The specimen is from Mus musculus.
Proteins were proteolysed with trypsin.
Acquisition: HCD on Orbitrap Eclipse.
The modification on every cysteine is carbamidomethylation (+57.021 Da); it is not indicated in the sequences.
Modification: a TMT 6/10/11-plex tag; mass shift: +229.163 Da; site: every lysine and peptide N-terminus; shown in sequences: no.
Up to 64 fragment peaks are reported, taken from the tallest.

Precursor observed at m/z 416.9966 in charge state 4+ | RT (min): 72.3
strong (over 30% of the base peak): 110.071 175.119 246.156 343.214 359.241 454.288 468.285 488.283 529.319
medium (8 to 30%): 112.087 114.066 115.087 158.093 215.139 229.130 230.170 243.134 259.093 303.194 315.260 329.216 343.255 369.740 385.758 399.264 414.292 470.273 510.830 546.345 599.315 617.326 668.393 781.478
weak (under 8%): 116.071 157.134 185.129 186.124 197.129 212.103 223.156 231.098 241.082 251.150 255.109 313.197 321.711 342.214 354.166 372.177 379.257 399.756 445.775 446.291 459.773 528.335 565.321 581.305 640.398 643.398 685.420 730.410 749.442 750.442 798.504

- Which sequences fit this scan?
  LADRIHLEELAR
Chance of being right: 0.99

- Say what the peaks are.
  b4 2+ = 343.214, immonium H = 110.071, y1 = 175.119, b6 2+ = 468.285, b3 = 529.319, y4 = 488.283, y2 = 246.156, y3 = 359.241, whole tag = 230.170, y5 = 617.326, y2-NH3 = 229.130, y1-NH3 = 158.093, b1 = 343.255, b4-NH3 = 668.393, internal LE-CO = 215.139, b2 = 414.292, y5-H2O = 599.315, y4-H2O = 470.273, internal EE = 259.093, b5-NH3 = 781.478, a1 = 315.260, internal LE = 243.134, immonium R-NH3 = 112.087, y3-NH3 = 342.214, internal LEE-H2O = 354.166, b5 = 798.504, internal EE-CO = 231.098, internal IH-CO = 223.156, internal LA-CO = 157.134, internal EE-H2O = 241.082, internal LEE = 372.177, b5 2+ = 399.756, internal LA = 185.129, y6 = 730.410, b4 = 685.420, internal IH = 251.150, b6-NH3 2+ = 459.773

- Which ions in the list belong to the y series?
  y1, y2, y3, y4, y5 and y6.